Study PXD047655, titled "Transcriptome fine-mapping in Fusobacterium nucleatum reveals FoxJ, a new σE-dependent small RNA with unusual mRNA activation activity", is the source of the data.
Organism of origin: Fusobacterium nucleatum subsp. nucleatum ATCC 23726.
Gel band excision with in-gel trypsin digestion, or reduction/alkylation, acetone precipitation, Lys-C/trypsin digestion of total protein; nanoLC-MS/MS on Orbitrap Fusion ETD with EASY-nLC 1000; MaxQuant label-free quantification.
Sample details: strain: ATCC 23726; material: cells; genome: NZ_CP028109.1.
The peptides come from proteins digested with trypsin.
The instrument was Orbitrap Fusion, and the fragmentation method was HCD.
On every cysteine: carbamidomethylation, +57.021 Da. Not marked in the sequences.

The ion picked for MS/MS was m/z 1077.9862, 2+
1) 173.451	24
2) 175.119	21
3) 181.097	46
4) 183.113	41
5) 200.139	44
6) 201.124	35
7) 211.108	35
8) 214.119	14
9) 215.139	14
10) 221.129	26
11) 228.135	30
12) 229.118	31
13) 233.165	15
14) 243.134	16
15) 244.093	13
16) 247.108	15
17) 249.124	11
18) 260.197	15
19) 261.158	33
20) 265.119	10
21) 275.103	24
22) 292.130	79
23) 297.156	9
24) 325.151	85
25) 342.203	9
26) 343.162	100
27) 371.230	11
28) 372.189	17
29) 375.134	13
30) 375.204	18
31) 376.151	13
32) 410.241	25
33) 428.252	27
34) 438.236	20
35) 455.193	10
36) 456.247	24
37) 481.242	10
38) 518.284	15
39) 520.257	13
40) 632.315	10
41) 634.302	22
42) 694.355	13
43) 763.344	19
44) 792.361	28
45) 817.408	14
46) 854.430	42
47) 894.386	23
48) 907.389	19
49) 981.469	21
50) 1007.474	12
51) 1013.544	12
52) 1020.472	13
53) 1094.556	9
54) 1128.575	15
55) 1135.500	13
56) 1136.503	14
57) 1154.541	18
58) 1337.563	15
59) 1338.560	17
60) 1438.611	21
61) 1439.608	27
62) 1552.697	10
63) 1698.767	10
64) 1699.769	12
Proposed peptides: {"YQYTESDIFLMENMQNK picked at isotope +1": 0.90}
Modified residues: none
Monoisotopic mass: 2152.9445 Da
Bonds covered: 9 of 16
Neutral mass: 2153.958 Da (M+1 peak)
Marked peaks: 292.130 (b2), 261.158 (y2), 275.103 (b2-NH3), 894.386 (y7), 634.302 (y5), 763.344 (y6), 1154.541 (y9), 372.189 (y3-NH3), 520.257 (y4), 375.134 (internal-MEN), 1007.474 (y8), 1699.769 (y14), 455.193 (b3)